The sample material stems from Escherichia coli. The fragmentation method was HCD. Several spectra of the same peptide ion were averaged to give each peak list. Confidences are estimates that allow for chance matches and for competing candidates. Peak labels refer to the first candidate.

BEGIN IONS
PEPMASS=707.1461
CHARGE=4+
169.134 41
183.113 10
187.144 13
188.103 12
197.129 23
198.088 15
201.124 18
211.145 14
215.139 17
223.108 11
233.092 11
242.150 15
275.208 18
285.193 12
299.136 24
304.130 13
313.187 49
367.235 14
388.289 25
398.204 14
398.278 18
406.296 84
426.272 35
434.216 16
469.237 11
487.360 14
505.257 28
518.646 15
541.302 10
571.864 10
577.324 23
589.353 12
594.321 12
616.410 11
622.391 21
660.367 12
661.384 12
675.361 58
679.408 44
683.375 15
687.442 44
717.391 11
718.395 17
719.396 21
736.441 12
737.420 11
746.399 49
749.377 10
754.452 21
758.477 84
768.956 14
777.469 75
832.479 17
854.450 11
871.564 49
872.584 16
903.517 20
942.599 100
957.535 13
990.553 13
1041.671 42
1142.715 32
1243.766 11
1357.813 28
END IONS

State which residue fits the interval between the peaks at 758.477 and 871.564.
For a gap of 113.087, the match is leucine or isoleucine (L/I), with residue mass 113.084.

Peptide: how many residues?
Its length is 27 residues.

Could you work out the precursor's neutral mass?
Using (m/z − 1.00728) × 4, the mass is 2824.555 Da.

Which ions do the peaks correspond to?
169.13 -> internal PV-CO, 183.11 -> internal TV-H2O, 187.14 -> internal IT-CO, 197.13 -> internal PV, 201.12 -> internal TV, 215.14 -> internal IT, 275.21 -> y(2)+, 388.29 -> y(3)+, 487.36 -> y(4)+, 518.65 -> y(15)+++, 571.86 -> y(11)++, 616.41 -> y(5)+, 622.39 -> y(12)++, 679.41 -> y(13)++, 687.44 -> y(6)+, 758.48 -> y(7)+, 768.96 -> y(15)-NH3++, 777.47 -> y(15)++, 871.56 -> y(8)+, 942.60 -> y(9)+, 1041.67 -> y(10)+, 1142.72 -> y(11)+, 1243.77 -> y(12)+, 1357.81 -> y(13)+

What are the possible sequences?
1. TCPKAC[+57.0215]IGIITNPVNTTVAIAAEVLKK (99%)

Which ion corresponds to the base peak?
It is y(9)+ at m/z 942.599: the last 9 residues (AIAAEVLKK), charge 1+.